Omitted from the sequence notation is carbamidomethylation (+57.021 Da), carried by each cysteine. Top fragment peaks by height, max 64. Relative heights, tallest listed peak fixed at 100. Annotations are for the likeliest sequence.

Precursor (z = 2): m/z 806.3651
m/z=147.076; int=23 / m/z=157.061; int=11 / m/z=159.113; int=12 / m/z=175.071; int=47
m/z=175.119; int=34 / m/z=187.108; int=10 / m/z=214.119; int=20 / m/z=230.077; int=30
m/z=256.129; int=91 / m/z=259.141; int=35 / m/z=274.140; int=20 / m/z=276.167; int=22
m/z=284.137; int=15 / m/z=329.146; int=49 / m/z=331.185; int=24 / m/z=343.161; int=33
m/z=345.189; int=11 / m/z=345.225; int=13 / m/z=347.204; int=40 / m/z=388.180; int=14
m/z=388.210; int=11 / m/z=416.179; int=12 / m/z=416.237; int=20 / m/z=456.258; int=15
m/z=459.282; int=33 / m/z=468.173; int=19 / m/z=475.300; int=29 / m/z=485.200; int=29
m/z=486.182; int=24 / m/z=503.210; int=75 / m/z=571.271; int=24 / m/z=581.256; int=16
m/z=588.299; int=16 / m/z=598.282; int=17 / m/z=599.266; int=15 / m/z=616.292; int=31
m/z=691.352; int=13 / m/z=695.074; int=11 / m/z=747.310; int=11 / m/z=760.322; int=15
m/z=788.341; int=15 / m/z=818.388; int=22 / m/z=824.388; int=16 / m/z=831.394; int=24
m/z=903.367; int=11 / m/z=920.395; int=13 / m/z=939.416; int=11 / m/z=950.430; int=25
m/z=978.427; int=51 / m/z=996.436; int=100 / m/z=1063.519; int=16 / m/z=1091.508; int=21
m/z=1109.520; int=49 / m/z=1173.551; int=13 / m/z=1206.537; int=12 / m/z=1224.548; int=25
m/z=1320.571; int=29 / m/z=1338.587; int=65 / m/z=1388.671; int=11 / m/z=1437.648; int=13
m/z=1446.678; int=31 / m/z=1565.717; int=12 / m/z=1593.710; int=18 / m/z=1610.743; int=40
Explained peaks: -
Proposed peptides: not identified

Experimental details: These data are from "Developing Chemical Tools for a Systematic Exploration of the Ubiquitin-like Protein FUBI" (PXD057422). The sample under study is from Homo sapiens. Sample conditions: strain: HEK293T; material: cell lysate pulldown; extract: neutravidin affinity pulldown. The sample was digested using trypsin. The spectra were recorded on Orbitrap Exploris 480. Charge deconvolution was applied to those fragments whose charge was readable.